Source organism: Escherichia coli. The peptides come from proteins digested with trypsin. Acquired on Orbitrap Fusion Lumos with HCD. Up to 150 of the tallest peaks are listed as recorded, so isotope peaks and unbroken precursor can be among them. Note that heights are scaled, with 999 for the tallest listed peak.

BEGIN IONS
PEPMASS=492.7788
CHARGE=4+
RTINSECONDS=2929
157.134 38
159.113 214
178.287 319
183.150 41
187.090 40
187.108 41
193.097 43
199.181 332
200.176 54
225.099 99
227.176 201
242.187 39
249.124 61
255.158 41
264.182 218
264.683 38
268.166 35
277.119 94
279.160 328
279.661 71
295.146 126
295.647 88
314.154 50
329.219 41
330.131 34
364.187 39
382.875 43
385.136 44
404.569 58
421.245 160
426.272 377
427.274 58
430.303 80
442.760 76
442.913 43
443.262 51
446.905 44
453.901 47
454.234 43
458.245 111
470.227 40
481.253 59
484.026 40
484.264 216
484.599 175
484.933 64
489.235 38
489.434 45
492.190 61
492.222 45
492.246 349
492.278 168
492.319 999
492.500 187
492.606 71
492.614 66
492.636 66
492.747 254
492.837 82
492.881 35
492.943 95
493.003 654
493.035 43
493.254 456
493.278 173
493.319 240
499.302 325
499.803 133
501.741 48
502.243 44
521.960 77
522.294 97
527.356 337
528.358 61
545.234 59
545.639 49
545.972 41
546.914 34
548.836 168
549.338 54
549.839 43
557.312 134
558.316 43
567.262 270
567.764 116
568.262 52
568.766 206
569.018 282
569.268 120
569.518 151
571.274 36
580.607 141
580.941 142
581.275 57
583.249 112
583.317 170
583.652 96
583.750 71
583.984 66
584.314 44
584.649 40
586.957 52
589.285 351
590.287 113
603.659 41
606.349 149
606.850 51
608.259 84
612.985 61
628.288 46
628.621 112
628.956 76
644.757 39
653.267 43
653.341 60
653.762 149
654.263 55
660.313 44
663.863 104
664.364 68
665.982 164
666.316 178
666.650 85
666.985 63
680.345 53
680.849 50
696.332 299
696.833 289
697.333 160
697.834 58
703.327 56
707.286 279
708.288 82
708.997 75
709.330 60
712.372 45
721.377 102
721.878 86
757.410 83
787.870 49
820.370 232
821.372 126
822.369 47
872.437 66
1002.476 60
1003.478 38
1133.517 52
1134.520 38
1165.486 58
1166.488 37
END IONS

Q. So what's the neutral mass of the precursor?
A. 1967.086 Da = 4 × (m/z − 1.00728).

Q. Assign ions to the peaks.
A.
430.303: y4
527.356: y5 +P
264.182: y5^2
757.410: y7 +DD
872.437: y8 +D
225.099: b2 +SH
442.760: b8^2
499.302: b9^2 +L
548.836: b10^2 +V
606.349: b11^2 +D
404.569: b11^3
663.863: b12^2 +D
442.913: b12^3
721.377: b13^2 +D
481.253: b13^3
242.187: y2-H2O
712.372: b13-H2O^2
268.166: internal PGL
330.131: internal VDD
385.136: internal DDPG
264.683: y5^2 M+1
443.262: b8^2 M+1
499.803: b9^2 M+1
528.358: y5 M+1
549.338: b10^2 M+1
549.839: b10^2 M+2
606.850: b11^2 M+1
664.364: b12^2 M+1
721.878: b13^2 M+1

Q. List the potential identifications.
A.
- SHKPAHLLLVDDDPGLLK, very strong

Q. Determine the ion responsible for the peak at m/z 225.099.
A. m/z 225.099 = b2; the first 2 residues (SH), charge 1+.

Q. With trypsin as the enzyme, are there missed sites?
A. No site was missed.

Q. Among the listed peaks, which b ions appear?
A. b2, b8, b9, b10, b11, b12 and b13.